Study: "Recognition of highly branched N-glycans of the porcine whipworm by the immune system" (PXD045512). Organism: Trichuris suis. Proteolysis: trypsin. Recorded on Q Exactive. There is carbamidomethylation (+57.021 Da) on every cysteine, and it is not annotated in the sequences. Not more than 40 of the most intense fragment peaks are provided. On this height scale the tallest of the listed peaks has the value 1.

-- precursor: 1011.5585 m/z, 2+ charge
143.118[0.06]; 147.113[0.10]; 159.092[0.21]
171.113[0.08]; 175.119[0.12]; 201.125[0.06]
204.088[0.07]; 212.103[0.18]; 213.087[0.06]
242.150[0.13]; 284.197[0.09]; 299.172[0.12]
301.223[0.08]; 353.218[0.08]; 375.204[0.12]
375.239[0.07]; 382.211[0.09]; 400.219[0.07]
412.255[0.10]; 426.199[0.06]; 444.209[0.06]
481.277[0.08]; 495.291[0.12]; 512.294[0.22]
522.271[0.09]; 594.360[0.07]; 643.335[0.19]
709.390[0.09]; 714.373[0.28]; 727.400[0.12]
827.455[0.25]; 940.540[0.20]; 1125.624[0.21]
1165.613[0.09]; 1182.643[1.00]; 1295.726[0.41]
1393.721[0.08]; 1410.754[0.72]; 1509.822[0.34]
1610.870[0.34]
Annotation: 1182.64 (y11) | 1410.75 (y13) | 1295.73 (y12) | 1509.82 (y14) | 1610.87 (y15) | 714.37 (y6) | 827.46 (y7) | 512.29 (y4) | 1125.62 (y10) | 940.54 (y8) | 643.34 (y5) | 242.15 (internal IQ) | 175.12 (y1) | 727.40 (b7) | 299.17 (internal GIQ) | 495.29 (b5-H2O) | 412.26 (b4) | 1165.61 (y11-NH3) | 284.20 (b3) | 709.39 (b7-H2O) | 171.11 (b2) | 1393.72 (y13-NH3) | 594.36 (b6-H2O) | 375.24 (y3) | 400.22 (internal GIQT) | 143.12 (a2) | 444.21 (internal QTVD) | 201.13 (internal TV)
Shortlist:
  LGIQTVDIGNALLAMHSIR (confidence 99%)
Chemical formula: C88H152N26O26S
Theoretical neutral mass: 2021.1092 Da
Mass error: -3.3 ppm
Bond coverage: 15 of 18
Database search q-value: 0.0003
Measured neutral mass: 2021.102 Da
Order not shown by the fragments: L1-G2, N10-A11, S17-I18